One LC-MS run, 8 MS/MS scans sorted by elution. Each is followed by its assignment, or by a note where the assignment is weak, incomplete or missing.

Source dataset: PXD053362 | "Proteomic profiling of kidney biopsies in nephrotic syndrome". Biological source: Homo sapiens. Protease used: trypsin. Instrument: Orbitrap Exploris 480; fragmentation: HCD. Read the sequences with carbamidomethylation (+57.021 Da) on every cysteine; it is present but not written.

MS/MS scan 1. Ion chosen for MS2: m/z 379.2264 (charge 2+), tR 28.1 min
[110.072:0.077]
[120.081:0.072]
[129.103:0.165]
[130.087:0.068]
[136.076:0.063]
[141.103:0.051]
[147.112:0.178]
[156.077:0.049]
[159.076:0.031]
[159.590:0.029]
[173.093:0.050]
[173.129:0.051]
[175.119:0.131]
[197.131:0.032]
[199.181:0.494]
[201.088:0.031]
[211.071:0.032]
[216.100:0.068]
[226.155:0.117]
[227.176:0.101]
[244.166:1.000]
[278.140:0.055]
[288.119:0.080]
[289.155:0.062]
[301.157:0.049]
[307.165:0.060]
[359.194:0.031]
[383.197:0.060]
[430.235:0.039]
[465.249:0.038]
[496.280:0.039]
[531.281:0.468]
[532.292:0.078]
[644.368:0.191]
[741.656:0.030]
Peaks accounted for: 147.112 -> y1 | 244.166 -> y2 | 359.194 -> y3 | 430.235 -> y4 | 531.281 -> y5 | 644.368 -> y6 | 227.176 -> b2 | 129.103 -> y1-H2O | 130.087 -> y1-NH3 | 226.155 -> y2-H2O | 496.280 -> b5-H2O | 199.181 -> a2 | 173.093 -> TA internal | 288.119 -> TAD internal
Candidate peptides: {"LLTADPK": 0.98}

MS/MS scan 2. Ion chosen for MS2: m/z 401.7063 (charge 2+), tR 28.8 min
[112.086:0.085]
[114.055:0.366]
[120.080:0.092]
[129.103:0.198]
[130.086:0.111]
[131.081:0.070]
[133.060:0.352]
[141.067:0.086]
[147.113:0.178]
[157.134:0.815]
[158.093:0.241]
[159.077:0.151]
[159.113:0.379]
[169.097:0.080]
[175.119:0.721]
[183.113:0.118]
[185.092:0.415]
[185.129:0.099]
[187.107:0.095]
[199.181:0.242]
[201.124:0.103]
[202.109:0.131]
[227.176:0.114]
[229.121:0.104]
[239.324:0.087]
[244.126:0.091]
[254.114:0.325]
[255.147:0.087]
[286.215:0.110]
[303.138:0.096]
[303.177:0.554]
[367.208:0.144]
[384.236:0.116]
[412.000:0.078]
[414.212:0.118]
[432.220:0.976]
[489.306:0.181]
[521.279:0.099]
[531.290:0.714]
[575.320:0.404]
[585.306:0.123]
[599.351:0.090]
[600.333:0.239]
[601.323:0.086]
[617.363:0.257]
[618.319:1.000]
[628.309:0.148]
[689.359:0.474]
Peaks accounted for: 175.119 -> y1 | 303.177 -> y2 | 432.220 -> y3 | 531.290 -> y4 | 618.319 -> y5 | 689.359 -> y6 | 114.055 -> b1 | 185.092 -> b2 | 158.093 -> y1-NH3 | 414.212 -> y3-H2O | 254.114 -> b3-H2O | 244.126 -> a3 | 131.081 -> AS-CO internal | 141.067 -> AS-H2O internal | 159.077 -> AS internal | 159.113 -> SV-CO internal | 169.097 -> SV-H2O internal | 187.107 -> SV internal | 112.086 -> imm R-NH3
Candidate peptides: {"[Acetyl]-AASVEQR": 0.99}

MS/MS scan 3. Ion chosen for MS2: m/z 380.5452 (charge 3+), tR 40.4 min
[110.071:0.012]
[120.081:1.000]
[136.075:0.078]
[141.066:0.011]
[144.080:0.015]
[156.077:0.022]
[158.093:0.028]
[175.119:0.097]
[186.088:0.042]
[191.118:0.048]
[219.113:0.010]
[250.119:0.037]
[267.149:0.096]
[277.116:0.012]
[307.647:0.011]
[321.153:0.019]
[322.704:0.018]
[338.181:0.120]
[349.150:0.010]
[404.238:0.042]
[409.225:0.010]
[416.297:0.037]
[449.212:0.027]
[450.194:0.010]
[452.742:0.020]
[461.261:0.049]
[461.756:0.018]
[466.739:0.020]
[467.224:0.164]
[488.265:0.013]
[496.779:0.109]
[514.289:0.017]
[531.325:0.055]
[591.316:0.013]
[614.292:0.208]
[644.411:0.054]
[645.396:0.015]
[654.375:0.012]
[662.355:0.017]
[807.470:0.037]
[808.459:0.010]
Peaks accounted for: 175.119 -> y1 | 531.325 -> y4 | 644.411 -> y5 | 322.704 -> y5^2 | 807.470 -> y6 | 404.238 -> y6^2 | 461.261 -> y7^2 | 496.779 -> y8^2 | 219.113 -> b2 | 158.093 -> y1-NH3 | 452.742 -> y7-NH3^2 | 488.265 -> y8-NH3^2 | 191.118 -> a2 | 186.088 -> AN internal | 349.150 -> ANY internal | 120.081 -> imm F | 136.075 -> imm Y
Candidate peptides: {"FANYIEKVR": 0.99}

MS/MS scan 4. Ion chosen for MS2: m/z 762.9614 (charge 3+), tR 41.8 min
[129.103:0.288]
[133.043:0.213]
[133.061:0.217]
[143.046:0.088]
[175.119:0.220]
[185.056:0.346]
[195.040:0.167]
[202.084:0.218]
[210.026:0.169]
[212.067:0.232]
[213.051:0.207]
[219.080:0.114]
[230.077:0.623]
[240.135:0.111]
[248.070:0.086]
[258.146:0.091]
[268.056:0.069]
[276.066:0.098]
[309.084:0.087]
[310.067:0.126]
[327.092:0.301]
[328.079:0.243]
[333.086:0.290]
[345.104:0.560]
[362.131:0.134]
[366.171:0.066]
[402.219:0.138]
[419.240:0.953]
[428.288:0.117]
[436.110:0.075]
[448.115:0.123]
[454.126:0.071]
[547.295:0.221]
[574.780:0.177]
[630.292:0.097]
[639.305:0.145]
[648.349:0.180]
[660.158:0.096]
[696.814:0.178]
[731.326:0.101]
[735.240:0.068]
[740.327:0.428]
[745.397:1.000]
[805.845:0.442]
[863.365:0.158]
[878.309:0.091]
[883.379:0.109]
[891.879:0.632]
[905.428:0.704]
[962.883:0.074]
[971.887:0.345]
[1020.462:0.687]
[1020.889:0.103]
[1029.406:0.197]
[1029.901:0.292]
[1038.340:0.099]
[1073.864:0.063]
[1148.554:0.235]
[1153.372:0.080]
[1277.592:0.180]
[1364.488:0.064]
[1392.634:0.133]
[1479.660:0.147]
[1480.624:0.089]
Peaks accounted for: 175.119 -> y1 | 419.240 -> y3 | 547.295 -> y4 | 648.349 -> y5 | 745.397 -> y6 | 905.428 -> y7 | 1020.462 -> y8 | 1148.554 -> y9 | 574.780 -> y9^2 | 1277.592 -> y10 | 639.305 -> y10^2 | 1392.634 -> y11 | 696.814 -> y11^2 | 1479.660 -> y12 | 740.327 -> y12^2 | 805.845 -> y13^2 | 863.365 -> y14^2 | 891.879 -> y15^2 | 971.887 -> y16^2 | 1029.406 -> y17^2 | 230.077 -> b2 | 345.104 -> b3 | 402.219 -> y3-NH3 | 630.292 -> y10-H2O^2 | 731.326 -> y12-H2O^2 | 883.379 -> y15-NH3^2 | 962.883 -> y16-H2O^2 | 1020.889 -> y17-NH3^2 | 212.067 -> b2-H2O | 213.051 -> b2-NH3 | 327.092 -> b3-H2O | 328.079 -> b3-NH3 | 660.158 -> b6-NH3 | 202.084 -> a2 | 219.080 -> MS internal | 240.135 -> EK-H2O internal | 248.070 -> DC-CO internal | 258.146 -> EK internal | 276.066 -> DC internal | 333.086 -> DCG internal | 448.115 -> DCGD internal | 133.043 -> imm C(cam) | 1029.901 -> y17^2 iso1
Candidate peptides: {"DNDCGDMSDEKDCPTQPFR": 0.99}

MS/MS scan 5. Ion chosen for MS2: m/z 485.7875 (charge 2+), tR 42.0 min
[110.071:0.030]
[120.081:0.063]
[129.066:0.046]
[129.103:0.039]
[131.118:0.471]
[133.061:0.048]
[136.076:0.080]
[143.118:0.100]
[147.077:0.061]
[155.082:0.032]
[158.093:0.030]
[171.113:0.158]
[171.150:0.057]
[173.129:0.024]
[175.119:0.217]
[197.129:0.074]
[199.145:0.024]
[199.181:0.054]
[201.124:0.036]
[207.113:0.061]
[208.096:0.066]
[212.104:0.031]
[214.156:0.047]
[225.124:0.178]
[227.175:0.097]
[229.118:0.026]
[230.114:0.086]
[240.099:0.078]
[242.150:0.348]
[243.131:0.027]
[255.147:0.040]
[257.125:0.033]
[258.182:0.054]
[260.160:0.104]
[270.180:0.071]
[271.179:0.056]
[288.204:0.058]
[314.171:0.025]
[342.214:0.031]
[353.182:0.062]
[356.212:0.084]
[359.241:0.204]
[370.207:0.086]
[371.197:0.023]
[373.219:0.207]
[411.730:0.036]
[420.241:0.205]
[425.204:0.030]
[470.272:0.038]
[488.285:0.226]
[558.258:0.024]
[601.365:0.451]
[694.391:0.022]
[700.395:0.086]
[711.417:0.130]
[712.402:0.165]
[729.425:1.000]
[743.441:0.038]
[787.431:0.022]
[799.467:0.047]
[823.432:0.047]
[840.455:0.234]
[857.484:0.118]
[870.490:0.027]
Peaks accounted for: 175.119 -> y1 | 288.204 -> y2 | 359.241 -> y3 | 488.285 -> y4 | 601.365 -> y5 | 729.425 -> y6 | 857.484 -> y7 | 242.150 -> b2 | 370.207 -> b3 | 158.093 -> y1-NH3 | 271.179 -> y2-NH3 | 470.272 -> y4-H2O | 711.417 -> y6-H2O | 712.402 -> y6-NH3 | 356.212 -> y6-H2O^2 | 840.455 -> y7-NH3 | 420.241 -> y7-H2O^2 | 225.124 -> b2-NH3 | 353.182 -> b3-NH3 | 214.156 -> a2 | 342.214 -> a3 | 257.125 -> QQ internal | 314.171 -> LEA internal
Candidate peptides: {"LQQLEALR": 0.99}

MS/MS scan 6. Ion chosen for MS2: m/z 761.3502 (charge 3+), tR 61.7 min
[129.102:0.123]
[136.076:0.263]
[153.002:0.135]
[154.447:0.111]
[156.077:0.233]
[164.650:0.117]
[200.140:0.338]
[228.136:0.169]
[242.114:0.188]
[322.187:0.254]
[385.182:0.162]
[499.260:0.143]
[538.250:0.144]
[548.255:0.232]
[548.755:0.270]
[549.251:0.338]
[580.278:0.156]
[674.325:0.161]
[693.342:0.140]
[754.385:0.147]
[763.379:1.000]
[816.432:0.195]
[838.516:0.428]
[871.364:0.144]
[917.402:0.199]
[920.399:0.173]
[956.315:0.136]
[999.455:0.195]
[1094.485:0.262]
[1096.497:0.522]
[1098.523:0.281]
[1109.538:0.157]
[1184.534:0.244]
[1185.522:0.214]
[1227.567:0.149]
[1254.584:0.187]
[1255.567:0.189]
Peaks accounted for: no assignments
Candidate peptides: unidentified

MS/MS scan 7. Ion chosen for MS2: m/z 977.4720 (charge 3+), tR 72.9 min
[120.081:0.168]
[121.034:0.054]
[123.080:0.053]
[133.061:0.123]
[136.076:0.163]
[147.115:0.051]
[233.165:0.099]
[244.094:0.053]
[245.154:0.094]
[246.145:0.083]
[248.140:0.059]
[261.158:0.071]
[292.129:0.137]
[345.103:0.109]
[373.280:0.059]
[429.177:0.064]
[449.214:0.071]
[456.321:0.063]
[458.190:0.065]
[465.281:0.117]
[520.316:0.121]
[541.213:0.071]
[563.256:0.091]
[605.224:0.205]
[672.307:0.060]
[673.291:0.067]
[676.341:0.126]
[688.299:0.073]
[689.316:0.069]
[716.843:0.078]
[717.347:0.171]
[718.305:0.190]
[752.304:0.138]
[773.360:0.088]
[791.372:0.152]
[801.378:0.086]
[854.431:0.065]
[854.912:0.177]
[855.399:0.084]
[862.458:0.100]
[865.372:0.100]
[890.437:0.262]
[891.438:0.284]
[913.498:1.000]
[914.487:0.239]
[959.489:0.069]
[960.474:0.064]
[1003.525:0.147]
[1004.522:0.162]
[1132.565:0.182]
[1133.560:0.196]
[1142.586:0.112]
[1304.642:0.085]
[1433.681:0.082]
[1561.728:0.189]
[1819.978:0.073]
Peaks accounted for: no assignments
Candidate peptides: unassigned

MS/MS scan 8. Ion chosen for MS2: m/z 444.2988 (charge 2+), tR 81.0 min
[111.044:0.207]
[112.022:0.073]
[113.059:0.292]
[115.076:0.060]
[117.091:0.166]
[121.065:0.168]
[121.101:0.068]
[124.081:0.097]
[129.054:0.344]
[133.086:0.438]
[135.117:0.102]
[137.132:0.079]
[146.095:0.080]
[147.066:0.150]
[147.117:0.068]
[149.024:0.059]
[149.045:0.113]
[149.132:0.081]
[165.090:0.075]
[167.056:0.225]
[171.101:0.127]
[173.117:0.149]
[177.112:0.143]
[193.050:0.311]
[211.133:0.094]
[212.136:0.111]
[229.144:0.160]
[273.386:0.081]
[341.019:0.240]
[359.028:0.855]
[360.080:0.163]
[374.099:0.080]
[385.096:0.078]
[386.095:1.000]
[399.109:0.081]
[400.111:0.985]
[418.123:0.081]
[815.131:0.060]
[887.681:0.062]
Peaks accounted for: no assignments
Candidate peptides: unassigned